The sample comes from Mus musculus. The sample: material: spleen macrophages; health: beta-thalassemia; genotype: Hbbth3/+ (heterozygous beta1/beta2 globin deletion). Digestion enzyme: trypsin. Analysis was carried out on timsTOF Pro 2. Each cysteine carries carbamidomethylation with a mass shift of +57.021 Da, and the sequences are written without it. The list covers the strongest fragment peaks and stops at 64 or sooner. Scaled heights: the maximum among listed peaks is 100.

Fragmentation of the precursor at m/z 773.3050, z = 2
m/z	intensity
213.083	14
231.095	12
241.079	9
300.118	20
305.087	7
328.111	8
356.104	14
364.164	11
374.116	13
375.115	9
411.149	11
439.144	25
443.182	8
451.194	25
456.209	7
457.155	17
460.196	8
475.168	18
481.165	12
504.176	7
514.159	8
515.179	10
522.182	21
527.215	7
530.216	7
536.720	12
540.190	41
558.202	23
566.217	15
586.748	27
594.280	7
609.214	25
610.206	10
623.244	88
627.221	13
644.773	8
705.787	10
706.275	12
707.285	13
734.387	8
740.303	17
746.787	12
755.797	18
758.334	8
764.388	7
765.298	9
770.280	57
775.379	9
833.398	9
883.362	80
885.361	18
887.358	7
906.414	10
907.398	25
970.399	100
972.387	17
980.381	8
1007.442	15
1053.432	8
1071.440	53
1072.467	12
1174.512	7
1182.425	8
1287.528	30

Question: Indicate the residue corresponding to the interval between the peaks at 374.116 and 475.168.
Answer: The two peaks differ by 101.052; this matches threonine (T), residue mass 101.048.

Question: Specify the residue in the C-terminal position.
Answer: It is lysine (K).

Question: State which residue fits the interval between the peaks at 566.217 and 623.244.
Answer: For a gap of 57.027, the match is glycine (G), with residue mass 57.021.

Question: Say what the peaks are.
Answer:
y(3)+ +GCK: 364.164
y(4)+ +S: 451.194
y(5)+ +D: 566.217
y(6)+ +G: 623.244
y(7)+ +M(ox): 770.280
y(8)+ +L: 883.362
y(9)+ +S: 970.399
y(10)+ +T: 1071.440
y(11)++ +T: 586.748
y(12)+ +D: 1287.528
b(3)+ +EED: 374.116
b(4)+ +T: 475.168
b(9)+: 980.381
b(11)+ +DS: 1182.425
y(7)-CH4SO+: 706.275
y(10)-CH4SO+: 1007.442
y(10)-H2O+: 1053.432
y(10)-H2O++: 527.215
b(2)-H2O+: 241.079
b(3)-H2O+: 356.104
b(4)-H2O+: 457.155
b(5)-H2O+: 558.202
b(7)-H2O+: 758.334
a(2)+: 231.095

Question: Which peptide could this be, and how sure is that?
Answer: EEDTTSLM(ox)GDSGCK
P(correct): 99%
Competing matches: n/a

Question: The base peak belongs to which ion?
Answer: m/z 970.399 is due to y(9)+, that is, the last 9 residues (SLMGDSGCK), charge 1+.